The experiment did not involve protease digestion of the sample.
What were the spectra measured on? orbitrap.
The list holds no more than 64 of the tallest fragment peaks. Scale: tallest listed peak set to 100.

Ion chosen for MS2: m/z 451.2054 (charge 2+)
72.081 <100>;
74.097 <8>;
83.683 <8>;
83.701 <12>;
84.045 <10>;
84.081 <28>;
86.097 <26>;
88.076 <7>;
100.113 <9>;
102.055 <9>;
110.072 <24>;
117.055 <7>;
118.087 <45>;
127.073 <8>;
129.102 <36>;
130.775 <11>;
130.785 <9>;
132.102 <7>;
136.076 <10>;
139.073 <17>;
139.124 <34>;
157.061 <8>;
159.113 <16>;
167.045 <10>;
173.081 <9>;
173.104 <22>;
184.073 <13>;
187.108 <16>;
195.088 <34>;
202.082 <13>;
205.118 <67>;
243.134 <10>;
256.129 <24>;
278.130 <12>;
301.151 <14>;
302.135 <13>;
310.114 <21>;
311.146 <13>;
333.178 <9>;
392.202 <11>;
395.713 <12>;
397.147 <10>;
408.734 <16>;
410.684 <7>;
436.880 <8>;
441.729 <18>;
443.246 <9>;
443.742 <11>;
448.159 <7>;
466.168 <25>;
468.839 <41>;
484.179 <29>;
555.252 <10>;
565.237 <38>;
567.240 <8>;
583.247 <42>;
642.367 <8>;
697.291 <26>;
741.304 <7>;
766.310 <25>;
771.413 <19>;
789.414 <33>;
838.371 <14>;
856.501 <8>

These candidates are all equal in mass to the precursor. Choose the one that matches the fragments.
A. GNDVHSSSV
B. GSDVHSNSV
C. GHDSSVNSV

Which one? C, GHDSSVNSV. The b and y ions that match come to 3 for A, 4 for B and 8 for C.

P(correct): 0.99
Fragment annotation: 72.081 [Imm-V], 110.072 [Imm-H], 118.087 [y1], 184.073 [int. NS-H2O], 187.108 [y2-H2O], 195.088 [b2], 202.082 [int. NS], 205.118 [y2], 301.151 [y3-H2O], 302.135 [y3-NH3], 310.114 [b3], 397.147 [b4], 466.168 [b5-H2O], 484.179 [b5], 555.252 [a6], 565.237 [b6-H2O], 583.247 [b6], 697.291 [b7], 766.310 [b8-H2O]